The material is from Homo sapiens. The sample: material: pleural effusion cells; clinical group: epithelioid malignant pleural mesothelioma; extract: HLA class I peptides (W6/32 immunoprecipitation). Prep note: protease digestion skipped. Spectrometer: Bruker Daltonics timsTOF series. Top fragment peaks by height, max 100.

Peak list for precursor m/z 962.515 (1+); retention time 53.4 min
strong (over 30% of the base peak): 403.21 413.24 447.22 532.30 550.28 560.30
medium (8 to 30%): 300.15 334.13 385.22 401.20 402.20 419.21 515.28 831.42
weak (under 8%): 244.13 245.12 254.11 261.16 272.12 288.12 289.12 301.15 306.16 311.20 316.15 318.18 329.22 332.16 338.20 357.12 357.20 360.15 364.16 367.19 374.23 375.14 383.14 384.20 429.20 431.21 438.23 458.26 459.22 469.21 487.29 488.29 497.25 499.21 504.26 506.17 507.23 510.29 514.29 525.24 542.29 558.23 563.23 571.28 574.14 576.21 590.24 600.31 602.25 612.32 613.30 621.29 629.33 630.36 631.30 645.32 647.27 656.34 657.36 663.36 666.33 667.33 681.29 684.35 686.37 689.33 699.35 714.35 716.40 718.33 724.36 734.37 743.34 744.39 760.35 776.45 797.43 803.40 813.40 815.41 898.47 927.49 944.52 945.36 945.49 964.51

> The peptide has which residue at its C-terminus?
That is leucine or isoleucine (L/I).

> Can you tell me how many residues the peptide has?
9 residues in total.

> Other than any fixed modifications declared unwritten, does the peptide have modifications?
Negative.

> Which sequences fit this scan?
* GELLFPSSL	99%

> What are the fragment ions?
245.12 is internal-FP | 254.11 is internal-PSS-H2O | 261.16 is internal-LF | 272.12 is internal-PSS | 300.15 is b3 | 332.16 is internal-FPS | 403.21 is y4 | 413.24 is b4 | 532.30 is a5 | 542.29 is b5-H2O | 550.28 is y5 | 560.30 is b5 | 657.36 is b6 | 663.36 is y6 | 716.40 is a7 | 744.39 is b7 | 776.45 is y7 | 813.40 is b8-H2O | 831.42 is b8 | 945.49 is precursor-NH3

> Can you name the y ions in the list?
y4, y5, y6 and y7.

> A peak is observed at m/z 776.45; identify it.
Ion y7 is the peak at m/z 776.45: the last 7 residues (LLFPSSL), charge 1+.

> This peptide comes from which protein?
Nuclear pore complex protein Nup214 (NUP214, P35658), residues 1318 to 1326.